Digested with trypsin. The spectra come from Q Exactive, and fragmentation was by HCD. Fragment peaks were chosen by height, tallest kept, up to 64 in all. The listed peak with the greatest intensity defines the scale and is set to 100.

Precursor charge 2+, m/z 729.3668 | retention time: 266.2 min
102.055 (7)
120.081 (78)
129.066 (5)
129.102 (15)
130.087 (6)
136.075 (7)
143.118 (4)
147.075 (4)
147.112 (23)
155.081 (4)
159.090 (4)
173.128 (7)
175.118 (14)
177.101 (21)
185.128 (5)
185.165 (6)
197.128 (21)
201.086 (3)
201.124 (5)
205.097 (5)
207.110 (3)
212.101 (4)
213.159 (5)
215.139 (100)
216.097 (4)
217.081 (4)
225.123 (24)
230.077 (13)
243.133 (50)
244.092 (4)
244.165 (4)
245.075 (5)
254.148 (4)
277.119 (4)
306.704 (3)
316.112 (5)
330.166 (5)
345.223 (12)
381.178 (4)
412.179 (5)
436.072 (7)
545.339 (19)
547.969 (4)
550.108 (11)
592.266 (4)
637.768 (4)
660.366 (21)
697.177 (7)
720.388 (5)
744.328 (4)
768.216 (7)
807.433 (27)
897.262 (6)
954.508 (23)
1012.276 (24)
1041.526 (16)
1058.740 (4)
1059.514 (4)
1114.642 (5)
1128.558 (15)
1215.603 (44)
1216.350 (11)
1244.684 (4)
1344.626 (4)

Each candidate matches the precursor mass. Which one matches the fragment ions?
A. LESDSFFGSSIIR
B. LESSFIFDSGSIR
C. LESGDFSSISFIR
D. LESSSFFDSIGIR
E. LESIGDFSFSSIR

Answer: D
The number of matched b and y ions is 6 for A, 7 for B, 6 for C, 12 for D and 6 for E.

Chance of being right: 0.99
Interpreted peaks: 215.139 a(2); 120.081 immonium F; 243.133 b(2); 1215.603 y(11); 807.433 y(7); 225.123 b(2)-H2O; 954.508 y(8); 660.366 y(6); 545.339 y(5); 1041.526 y(9); 1128.558 y(10); 175.118 y(1); 345.223 y(3); 102.055 immonium E; 173.128 int(SI-CO); 330.166 b(3); 201.124 int(SI); 1344.626 y(12); 217.081 int(ES)